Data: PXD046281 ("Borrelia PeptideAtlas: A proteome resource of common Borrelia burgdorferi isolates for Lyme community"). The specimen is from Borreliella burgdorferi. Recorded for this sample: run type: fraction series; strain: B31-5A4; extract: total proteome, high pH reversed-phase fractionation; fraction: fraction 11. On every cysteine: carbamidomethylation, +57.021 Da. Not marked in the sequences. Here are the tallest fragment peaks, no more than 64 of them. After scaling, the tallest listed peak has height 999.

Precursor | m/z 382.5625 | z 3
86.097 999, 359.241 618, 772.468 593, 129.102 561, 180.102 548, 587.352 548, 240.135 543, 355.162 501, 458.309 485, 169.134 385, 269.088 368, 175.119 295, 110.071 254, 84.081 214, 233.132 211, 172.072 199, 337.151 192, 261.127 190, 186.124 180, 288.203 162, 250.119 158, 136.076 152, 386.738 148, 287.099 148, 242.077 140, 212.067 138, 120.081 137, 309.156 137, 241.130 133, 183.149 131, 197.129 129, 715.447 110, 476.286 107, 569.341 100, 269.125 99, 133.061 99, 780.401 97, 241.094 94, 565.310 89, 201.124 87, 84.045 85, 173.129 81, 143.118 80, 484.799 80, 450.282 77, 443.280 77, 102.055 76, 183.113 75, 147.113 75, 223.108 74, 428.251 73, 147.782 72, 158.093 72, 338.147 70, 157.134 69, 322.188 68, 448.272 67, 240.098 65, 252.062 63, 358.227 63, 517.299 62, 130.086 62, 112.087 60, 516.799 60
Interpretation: LM(+15.99)IGKEVALR (high)
PTMs: oxidation on M2 | Calculated mass: 1144.6638 Da | Explained intensity: 45% | Order taken from the database: none
Ion assignments: 175.12: y1, 288.20: y2, 359.24: y3, 458.31: y4, 587.35: y5, 715.45: y6, 358.23: y6++, 772.47: y7, 386.74: y7++, 443.28: y8++, 516.80: y9++, 261.13: b2, 158.09: y1-NH3, 569.34: y5-H2O, 484.80: y9-CH4SO++, 197.13: b2-CH4SO, 233.13: a2, 428.25: internal-IGKE, 84.05: Imm-E-H2O, 84.08: Imm-K-NH3, 86.10: Imm-L/I, 102.06: Imm-E, 112.09: Imm-R-NH3, 517.30: y9++ 13C